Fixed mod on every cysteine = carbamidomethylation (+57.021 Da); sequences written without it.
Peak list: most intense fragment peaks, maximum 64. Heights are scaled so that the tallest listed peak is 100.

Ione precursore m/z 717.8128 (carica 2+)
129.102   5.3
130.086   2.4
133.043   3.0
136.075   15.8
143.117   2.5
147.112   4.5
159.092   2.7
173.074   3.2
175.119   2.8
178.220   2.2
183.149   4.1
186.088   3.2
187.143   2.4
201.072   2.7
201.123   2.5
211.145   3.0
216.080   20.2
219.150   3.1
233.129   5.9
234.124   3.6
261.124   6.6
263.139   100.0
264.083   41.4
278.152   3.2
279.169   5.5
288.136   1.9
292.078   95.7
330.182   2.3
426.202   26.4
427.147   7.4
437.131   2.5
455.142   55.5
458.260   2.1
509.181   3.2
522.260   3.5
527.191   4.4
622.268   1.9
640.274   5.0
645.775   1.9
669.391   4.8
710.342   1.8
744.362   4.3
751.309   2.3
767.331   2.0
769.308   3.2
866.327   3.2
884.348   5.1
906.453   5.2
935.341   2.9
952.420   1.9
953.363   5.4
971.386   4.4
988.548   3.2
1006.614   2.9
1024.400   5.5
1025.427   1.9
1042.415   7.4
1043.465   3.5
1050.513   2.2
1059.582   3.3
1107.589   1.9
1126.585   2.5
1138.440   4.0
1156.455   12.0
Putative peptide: EEMHLEDSANFI (0.90)
Mods: none
Formula: C61H91N15O23S
Precursor error: -1.6 ppm
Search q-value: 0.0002
Measured neutral mass: 1433.611 Da
Termini: one end was not made by the enzyme
Residues whose order the peaks leave open: E1-H4, F11-I12
Peaks accounted for: y(2) at 279.169, b(4) at 527.191, b(5) at 640.274, b(6) at 769.308, b(7) at 884.348, b(8) at 971.386, b(9) at 1042.415, b(10) at 1156.455, b(4)-H2O at 509.181, b(5)-H2O at 622.268, b(6)-H2O at 751.309, b(7)-H2O at 866.327, b(8)-H2O at 953.363, b(9)-H2O at 1024.400, b(10)-H2O at 1138.440

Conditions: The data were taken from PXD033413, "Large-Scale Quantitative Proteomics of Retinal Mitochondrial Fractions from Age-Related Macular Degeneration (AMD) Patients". The sample originates from Homo sapiens. Conditions of this sample: material: retinal pigment epithelium, organelle-enriched fraction; clinical group: no AMD (Minnesota Grading System stage 1). The sample was digested using trypsin. Mass spectrometer used: Orbitrap Fusion Lumos.